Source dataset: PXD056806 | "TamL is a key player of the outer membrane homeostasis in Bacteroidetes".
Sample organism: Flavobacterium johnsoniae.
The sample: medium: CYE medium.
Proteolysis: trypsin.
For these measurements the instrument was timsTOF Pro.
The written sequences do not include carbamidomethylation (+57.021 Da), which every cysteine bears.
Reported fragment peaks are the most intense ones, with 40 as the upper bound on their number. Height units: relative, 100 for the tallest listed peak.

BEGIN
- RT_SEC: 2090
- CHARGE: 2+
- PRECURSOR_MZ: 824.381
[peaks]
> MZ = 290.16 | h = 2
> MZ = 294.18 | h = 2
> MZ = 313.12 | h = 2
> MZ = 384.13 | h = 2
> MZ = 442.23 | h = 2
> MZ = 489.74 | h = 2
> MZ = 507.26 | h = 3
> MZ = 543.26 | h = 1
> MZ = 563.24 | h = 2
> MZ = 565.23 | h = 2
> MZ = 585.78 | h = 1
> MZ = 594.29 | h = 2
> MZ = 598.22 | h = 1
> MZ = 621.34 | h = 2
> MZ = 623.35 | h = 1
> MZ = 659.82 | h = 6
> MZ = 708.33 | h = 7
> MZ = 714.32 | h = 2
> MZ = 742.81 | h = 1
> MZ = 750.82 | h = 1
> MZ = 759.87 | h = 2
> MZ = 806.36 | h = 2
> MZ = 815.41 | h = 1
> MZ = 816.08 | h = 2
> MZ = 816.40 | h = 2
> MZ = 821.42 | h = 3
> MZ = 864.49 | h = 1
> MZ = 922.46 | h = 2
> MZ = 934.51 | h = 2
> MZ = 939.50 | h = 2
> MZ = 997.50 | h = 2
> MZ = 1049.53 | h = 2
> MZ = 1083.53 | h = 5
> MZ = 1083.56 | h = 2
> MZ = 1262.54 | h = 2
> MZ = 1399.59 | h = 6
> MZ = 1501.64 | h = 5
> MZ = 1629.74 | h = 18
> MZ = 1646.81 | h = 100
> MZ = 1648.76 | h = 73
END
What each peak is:
294.18: y2
621.34: y5
939.50: y8
1083.53: y10
585.78: y11++
759.87: y15++
565.23: b6
1501.64: b15
922.46: y8-NH3
313.12: b4-H2O
742.81: b15-NH3++
Best candidate: EGGSFSSGFGNGRNFK
ID confidence: strong
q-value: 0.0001 | From protein: TonB-dependent Receptor Plug Domain (SAMN05444388_10978, A0A1M5S0F2) | Protein positions: 241-256 | Taxon: Flavobacterium johnsoniae | Measured neutral mass: 1646.747 Da | Order not fixed by the main ion series: G2-F5, S7-G8, F9-N11, G12-N14